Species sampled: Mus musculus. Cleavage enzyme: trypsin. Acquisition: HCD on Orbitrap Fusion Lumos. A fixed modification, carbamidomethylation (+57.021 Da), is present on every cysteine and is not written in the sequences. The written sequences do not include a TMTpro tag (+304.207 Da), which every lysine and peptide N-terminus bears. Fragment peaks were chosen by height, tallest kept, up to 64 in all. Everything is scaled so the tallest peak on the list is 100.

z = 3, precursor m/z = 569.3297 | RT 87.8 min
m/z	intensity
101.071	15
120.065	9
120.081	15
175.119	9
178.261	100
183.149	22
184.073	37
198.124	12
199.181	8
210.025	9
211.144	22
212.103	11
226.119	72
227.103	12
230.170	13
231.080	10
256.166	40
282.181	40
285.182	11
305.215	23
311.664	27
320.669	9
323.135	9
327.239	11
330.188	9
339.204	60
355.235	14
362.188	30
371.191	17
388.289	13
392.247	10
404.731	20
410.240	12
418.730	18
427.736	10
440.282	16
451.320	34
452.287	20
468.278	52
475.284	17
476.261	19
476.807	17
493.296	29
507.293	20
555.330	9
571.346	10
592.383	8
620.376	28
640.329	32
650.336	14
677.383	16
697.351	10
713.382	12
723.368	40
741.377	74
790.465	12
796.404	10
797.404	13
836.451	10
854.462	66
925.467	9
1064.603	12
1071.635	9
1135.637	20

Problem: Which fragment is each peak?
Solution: y_1 = 120.065 | y_5 = 571.346 | b_1 = 392.247 | b_2 = 493.296 | b_3 = 640.329 | b_4 = 741.377 | b_5 = 854.462 | b_7 = 1064.603 | b_8 = 1135.637 | b_2-H2O = 475.284 | b_4-CH4SO = 677.383 | b_4-H2O = 723.368 | b_5-CH4SO = 790.465 | b_5-H2O = 836.451 | b_8-CH4SO = 1071.635 | a_4 = 713.382 | int(PLA) = 282.181 | int(PQL) = 339.204 | int(QLI) = 355.235 | int(LAPQ) = 410.240 | int(PQLI) = 452.287 | int(PLAPQ) = 507.293 | int(PLAPQL) = 620.376 | imm. Q = 101.071 | intact tag = 305.215

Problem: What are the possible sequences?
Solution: STM(+15.99)TLPLAPQLIT, probability 0.99

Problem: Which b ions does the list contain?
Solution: b1, b2, b3, b4, b5, b7 and b8.

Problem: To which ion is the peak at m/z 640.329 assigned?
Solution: Peak at m/z 640.329, assigned b_3: the first 3 residues (STM), charge 1+.

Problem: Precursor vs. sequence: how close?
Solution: Compared with the calculated m/z (569.3292), the error amounts to +0.9 ppm.